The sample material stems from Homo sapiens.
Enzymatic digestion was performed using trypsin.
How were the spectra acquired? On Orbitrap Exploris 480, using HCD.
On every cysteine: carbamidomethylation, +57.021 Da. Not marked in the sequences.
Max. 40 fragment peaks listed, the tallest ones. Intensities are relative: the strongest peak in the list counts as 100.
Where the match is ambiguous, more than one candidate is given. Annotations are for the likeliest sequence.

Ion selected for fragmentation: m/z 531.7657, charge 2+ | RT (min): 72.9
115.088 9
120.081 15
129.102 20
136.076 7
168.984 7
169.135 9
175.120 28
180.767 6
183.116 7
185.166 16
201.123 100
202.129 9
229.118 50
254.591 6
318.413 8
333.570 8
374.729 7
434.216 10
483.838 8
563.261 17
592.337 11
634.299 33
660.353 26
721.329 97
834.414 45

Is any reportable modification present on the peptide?
No, none.

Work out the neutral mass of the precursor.
1061.517 Da, which is the difference m/z − 1.00728 multiplied by 2.

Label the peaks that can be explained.
175.120 = y1 +R | 634.299 = y5 | 721.329 = y6 +S | 834.414 = y7 +L | 229.118 = b2 +DI | 201.123 = a2 | 202.129 = a2 M+1

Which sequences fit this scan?
1) DILSGLCER (confident)

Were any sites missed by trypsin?
Count: 0.